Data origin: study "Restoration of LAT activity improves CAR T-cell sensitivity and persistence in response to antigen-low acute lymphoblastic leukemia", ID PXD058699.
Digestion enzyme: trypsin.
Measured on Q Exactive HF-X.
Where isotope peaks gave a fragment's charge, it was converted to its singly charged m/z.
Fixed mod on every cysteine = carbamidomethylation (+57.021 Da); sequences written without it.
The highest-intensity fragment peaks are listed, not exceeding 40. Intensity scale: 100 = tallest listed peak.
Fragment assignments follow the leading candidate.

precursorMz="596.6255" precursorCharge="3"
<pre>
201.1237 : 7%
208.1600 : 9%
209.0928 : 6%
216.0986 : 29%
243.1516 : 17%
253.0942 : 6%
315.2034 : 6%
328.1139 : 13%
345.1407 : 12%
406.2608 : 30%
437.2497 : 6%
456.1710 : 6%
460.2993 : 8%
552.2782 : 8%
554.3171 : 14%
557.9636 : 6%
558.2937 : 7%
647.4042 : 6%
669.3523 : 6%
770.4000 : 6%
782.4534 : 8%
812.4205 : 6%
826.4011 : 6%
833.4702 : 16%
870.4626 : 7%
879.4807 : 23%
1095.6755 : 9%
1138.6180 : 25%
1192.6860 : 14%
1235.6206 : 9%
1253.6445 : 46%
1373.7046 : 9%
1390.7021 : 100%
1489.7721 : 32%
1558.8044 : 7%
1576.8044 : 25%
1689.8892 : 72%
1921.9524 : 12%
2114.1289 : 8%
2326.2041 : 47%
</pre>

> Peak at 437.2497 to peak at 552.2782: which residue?
Measured gap 115.0285 versus residue mass 115.0269: a match to aspartate (D).

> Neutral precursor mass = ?
1786.855 Da, where the mass equals 3 times (m/z − 1.00728).

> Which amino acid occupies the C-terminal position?
Arginine, written R.

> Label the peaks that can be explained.
  1390.7021 y12-H3PO4
  1253.6445 y11-H3PO4
  1489.7721 y13-H3PO4
  1138.6180 y10-H3PO4
  1576.8044 y14-H3PO4
  879.4807 y8-H3PO4
  243.1516 y4++
  554.3171 y5-H3PO4
  552.2782 b5
  201.1237 b2
  669.3523 y6-H3PO4
  253.0942 int HD
  437.2497 b4

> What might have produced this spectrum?
LSVHDMKPLDS[Phospho]PGRR (0.99)

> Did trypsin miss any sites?
1 missed, following R14.

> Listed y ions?
y4.